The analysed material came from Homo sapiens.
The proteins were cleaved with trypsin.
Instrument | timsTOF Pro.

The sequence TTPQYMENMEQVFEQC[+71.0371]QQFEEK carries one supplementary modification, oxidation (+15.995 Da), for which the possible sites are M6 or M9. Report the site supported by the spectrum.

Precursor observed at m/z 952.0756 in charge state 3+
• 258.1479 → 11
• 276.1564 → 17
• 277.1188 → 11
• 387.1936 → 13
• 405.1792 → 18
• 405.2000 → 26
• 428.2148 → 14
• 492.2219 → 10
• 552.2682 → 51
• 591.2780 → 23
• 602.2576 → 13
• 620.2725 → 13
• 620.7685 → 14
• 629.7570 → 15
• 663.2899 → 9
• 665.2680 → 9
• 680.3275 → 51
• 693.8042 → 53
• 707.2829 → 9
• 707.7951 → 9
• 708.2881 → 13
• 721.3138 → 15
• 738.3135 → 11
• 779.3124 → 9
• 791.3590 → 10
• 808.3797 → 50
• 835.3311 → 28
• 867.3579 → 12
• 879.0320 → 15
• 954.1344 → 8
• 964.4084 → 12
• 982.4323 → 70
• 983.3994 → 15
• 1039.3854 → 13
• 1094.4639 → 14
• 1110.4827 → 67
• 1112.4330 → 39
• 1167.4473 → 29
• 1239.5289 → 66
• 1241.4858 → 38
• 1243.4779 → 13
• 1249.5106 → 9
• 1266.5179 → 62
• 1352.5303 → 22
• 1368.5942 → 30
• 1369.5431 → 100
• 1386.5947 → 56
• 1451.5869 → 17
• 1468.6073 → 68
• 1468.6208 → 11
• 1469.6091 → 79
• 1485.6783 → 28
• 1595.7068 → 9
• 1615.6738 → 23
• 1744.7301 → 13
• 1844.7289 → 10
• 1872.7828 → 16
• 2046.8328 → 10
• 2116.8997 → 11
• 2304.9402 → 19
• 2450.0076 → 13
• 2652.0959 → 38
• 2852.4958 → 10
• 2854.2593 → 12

The residue carrying it is M6: TTPQYM[+15.9949]ENMEQVFEQC[+71.0371]QQFEEK. The observation of b_6 at 738.3135, b_7 at 867.3579 and y_16 at 2116.8997 is consistent with M6 and inconsistent with M9.

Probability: 0.98
Fragment annotation:
y_2: 276.1564
y_3: 405.2000
y_4: 552.2682
y_5: 680.3275
y_6: 808.3797
y_7: 982.4323
y_8: 1110.4827
y_9: 1239.5289
y_9 2+: 620.2725
y_10: 1386.5947
y_10 2+: 693.8042
y_11: 1485.6783
y_16: 2116.8997
y_20: 2652.0959
b_4: 428.2148
b_5: 591.2780
b_6: 738.3135
b_7: 867.3579
b_9: 1112.4330
b_10: 1241.4858
b_11: 1369.5431
b_12: 1468.6073
b_13: 1615.6738
b_14: 1744.7301
b_15: 1872.7828
b_16: 2046.8328
b_19: 2450.0076
y_2-H2O: 258.1479
y_3-H2O: 387.1936
y_6-NH3: 791.3590
y_7-H2O: 964.4084
y_10-H2O: 1368.5942
y_12-H2O: 1595.7068
b_11-NH3: 1352.5303
b_12-NH3: 1451.5869
int(FE): 277.1188
int(FEQ): 405.1792
y_9 2+ isotope: 620.7685
b_12 isotope: 1469.6091